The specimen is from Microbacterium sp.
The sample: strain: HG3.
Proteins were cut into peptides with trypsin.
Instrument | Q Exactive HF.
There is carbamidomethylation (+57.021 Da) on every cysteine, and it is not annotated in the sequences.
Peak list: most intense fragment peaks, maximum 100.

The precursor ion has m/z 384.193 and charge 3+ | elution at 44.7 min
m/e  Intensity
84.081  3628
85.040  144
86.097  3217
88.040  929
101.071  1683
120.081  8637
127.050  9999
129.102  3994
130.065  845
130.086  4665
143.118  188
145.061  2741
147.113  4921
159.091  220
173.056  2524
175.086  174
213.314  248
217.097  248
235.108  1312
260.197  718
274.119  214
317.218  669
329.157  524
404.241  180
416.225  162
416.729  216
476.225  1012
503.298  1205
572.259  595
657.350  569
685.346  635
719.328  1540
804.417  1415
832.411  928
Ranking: {"GDFGRDWGLK": "99%"}
Monoisotopic mass: 1149.5567 Da
Matched intensity: 65%
Cleavages seen: 6 of 9
Precursor neutral mass: 1149.557 Da
Ion assignments: imm. K-NH3 (84.081); imm. L/I (86.097); imm. D (88.040); imm. F (120.081); y1-H2O (129.102); y1-NH3 (130.086); a2 (145.061); y1 (147.113); imm. W (159.091); b2 (173.056); y2 (260.197); y3 (317.218); int(GRD) (329.157); y7²⁺ (416.225); int(DFGR) (476.225); y4 (503.298)